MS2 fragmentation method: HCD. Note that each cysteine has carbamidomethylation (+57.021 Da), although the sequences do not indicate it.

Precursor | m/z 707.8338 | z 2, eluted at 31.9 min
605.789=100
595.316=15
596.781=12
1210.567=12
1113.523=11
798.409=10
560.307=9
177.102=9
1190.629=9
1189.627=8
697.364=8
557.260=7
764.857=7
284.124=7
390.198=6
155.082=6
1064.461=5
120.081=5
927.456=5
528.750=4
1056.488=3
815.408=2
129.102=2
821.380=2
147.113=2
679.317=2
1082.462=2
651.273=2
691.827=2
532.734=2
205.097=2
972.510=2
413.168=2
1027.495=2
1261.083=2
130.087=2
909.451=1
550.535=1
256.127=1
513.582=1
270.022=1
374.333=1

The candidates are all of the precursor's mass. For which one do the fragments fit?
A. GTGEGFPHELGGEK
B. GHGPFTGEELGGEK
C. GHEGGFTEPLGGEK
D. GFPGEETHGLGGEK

Option D: GFPGEETHGLGGEK. Matches (b and y ions) = 3 for A, 3 for B, 3 for C and 14 for D.

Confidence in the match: 0.99
Fragment annotation:
  147.11 y1
  390.20 y4
  560.31 y6
  697.36 y7
  798.41 y8
  927.46 y9
  1056.49 y10
  528.75 y10++
  1113.52 y11
  557.26 y11++
  1210.57 y12
  605.79 y12++
  679.32 y13++
  205.10 b2
  129.10 y1-H2O
  130.09 y1-NH3
  909.45 y9-H2O
  596.78 y12-H2O++
  177.10 a2
  155.08 PG internal
  284.12 PGE internal
  413.17 PGEE internal
  651.27 PGEETH internal
  120.08 imm. F